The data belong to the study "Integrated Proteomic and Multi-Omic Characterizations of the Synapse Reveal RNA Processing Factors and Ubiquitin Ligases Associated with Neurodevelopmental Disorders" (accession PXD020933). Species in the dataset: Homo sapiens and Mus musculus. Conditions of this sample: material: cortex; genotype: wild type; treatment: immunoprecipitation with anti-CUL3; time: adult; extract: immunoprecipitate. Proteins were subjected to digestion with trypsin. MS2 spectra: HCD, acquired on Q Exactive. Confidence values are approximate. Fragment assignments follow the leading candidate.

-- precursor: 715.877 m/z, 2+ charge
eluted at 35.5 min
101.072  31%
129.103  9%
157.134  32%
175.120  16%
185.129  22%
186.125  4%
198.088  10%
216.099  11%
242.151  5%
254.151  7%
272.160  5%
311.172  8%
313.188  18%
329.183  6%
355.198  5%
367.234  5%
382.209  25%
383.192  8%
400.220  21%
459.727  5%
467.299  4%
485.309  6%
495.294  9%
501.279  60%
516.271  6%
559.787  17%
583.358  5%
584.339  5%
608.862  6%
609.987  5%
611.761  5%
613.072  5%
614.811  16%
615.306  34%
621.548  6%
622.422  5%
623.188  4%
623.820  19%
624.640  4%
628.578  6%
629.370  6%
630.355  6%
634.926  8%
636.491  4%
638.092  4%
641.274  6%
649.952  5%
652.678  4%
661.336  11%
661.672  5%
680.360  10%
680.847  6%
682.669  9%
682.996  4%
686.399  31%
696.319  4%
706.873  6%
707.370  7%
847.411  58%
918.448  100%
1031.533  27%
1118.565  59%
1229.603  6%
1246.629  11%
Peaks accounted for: {"y(1) +R": 175.12, "y(5)": 630.36, "y(7) +C(+57.02)G": 847.41, "y(8) +A": 918.45, "y(8)^2+": 459.73, "y(9) +L": 1031.53, "y(9)^2+": 516.27, "y(10) +S": 1118.57, "y(10)^2+": 559.79, "y(11) +Q": 1246.63, "y(11)^2+": 623.82, "y(12)^2+ +L": 680.36, "b(2) +AL": 185.13, "b(3) +Q": 313.19, "b(4) +S": 400.22, "b(6) +LA": 584.34, "y(11)-NH3": 1229.60, "y(11)-H2O^2+": 614.81, "y(11)-NH3^2+": 615.31, "b(4)-H2O": 382.21, "b(4)-NH3": 383.19, "b(5)-H2O": 495.29, "a(2)": 157.13, "precursor-H2O^2+": 706.87, "precursor-NH3^2+": 707.37, "internal GK": 186.13, "internal QS-H2O": 198.09, "internal QS": 216.10, "internal LQ": 242.15, "internal SLA-H2O": 254.15, "internal SLA": 272.16, "internal LQS-H2O": 311.17, "internal LQS": 329.18, "imm. Q": 101.07}
Proposed sequence: ALQSLAC(+57.02)GKPTQ(+0.98)R
Confidence in the match: unlikely